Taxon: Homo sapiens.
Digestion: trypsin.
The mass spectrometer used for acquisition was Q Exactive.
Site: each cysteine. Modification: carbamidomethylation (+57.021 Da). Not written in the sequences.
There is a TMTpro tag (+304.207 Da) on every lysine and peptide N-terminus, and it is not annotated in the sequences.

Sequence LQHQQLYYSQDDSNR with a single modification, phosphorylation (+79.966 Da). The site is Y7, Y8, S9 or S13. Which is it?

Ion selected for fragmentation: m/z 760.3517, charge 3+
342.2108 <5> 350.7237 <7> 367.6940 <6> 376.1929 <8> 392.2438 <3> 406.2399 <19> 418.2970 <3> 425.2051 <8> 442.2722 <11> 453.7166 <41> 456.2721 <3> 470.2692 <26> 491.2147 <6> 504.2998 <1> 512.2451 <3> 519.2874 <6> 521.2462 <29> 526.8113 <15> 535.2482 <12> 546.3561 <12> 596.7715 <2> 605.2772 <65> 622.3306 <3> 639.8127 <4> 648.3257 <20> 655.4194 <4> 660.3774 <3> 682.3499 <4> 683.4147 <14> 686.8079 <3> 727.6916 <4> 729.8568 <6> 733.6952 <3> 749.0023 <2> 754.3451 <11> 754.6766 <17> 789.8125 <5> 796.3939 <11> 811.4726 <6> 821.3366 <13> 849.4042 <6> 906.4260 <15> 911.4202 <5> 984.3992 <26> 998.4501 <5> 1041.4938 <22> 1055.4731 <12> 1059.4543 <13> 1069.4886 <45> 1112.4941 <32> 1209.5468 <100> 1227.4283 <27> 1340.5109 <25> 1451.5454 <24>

The modification resides on Y7; written in full, LQHQQLY(+79.97)YSQDDSNR. The fragment evidence, b7 2+ at 648.3257 and y8 at 984.3992, agrees with Y7 but not with Y8. Y7, not S9, is consistent with b7 2+ at 648.3257, y7 at 821.3366 and y8 at 984.3992. It is Y7, and not S13, that fits b7 2+ at 648.3257, y7 at 821.3366 and y8 at 984.3992.

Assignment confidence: 98%
Matched peaks: 342.21 b3 2+, 376.19 y3, 406.24 b4 2+, 418.30 b1, 470.27 b5 2+, 491.21 y4, 526.81 b6 2+, 546.36 b2, 639.81 b7-NH3 2+, 648.33 b7 2+, 655.42 a3, 683.41 b3, 727.69 p-H3PO4 3+, 729.86 b8 2+, 754.35 p-H2O 3+, 754.68 p-NH3 3+, 789.81 y12-H2O 2+, 811.47 b4, 821.34 y7, 984.40 y8, 1227.43 y9, 1340.51 y10, 1451.55 y11-NH3